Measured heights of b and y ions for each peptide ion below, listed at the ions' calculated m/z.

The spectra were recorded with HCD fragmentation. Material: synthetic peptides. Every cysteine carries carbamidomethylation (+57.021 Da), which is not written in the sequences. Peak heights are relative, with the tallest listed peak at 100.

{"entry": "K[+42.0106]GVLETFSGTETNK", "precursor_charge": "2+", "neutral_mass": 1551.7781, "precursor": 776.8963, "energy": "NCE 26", "moz": [147.1128, 228.1343, 261.1557, 327.2027, 362.2034, 440.2867, 491.2460, 569.3293, 592.2937, 649.3151, 670.3770, 736.3472, 883.4156, 984.4633, 1113.5059, 1226.5900, 1325.6583, 1382.6798], "I": [4, 27, 3, 100, 9, 16, 4, 12, 2, 15, 3, 22, 30, 61, 74, 67, 18, 13], "annotation": ["y1", "b2", "y2", "b3", "y3", "b4", "y4", "b5", "y5", "y6", "b6", "y7", "y8", "y9", "y10", "y11", "y12", "y13"]}

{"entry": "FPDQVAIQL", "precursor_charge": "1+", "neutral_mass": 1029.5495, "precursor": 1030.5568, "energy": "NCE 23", "moz": [260.1605, 373.2445, 444.2816, 488.2140, 543.3501, 587.2824, 658.3195, 671.4086, 771.4036, 883.4883, 899.4622], "I": [2, 1, 1, 8, 2, 35, 41, 3, 100, 3, 54], "annotation": ["y2", "y3", "y4", "b4", "y5", "b5", "b6", "y6", "b7", "y8", "b8"]}

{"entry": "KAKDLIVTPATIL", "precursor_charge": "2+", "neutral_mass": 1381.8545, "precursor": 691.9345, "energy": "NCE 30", "moz": [132.1019, 200.1394, 245.1860, 328.2343, 346.2336, 417.2708, 435.2764, 443.2613, 483.8028, 514.3235, 519.3213, 556.3453, 569.8452, 615.3712, 626.3872, 669.4294, 714.4396, 768.4978, 827.5237, 869.5455, 966.5983, 1037.6354, 1138.6830, 1251.7671], "I": [8, 2, 50, 6, 8, 1, 5, 5, 8, 47, 35, 20, 81, 17, 24, 33, 1, 60, 1, 100, 2, 24, 49, 4], "annotation": ["y1", "b2", "y2", "b3", "y3", "y4", "b8^2", "b4", "b9^2", "y5", "b10^2", "b5", "b11^2", "y6", "b12^2", "b6", "y7", "b7", "y8", "b8", "b9", "b10", "b11", "b12"]}

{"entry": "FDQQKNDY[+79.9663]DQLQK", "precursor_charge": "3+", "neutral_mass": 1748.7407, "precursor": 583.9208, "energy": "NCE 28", "moz": [147.1128, 263.1026, 275.1714, 388.2554, 391.1612, 438.6960, 516.3140, 616.2714, 631.3409, 680.3007, 744.3300, 801.8434, 874.3706, 1103.4406], "I": [31, 30, 17, 8, 7, 8, 12, 28, 19, 7, 12, 100, 20, 8], "annotation": ["y1", "b2", "y2", "y3", "b3", "b7^2", "y4", "y9^2", "y5", "y10^2", "y11^2", "y12^2", "y6", "y8"]}

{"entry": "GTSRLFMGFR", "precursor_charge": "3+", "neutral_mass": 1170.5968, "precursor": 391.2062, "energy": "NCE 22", "moz": [159.0764, 175.1190, 255.6283, 322.1874, 329.1625, 331.6847, 379.2088, 397.2049, 402.2096, 463.7551, 507.2711, 510.2493, 515.2936, 557.7949, 657.3177, 662.3621, 770.4018], "I": [7, 4, 4, 3, 2, 4, 52, 1, 5, 4, 100, 38, 6, 3, 4, 17, 1], "annotation": ["b2", "y1", "y4^2", "y2", "y5^2", "b6^2", "y3", "b7^2", "b4", "y7^2", "y8^2", "y4", "b5", "y9^2", "y5", "b6", "y6"]}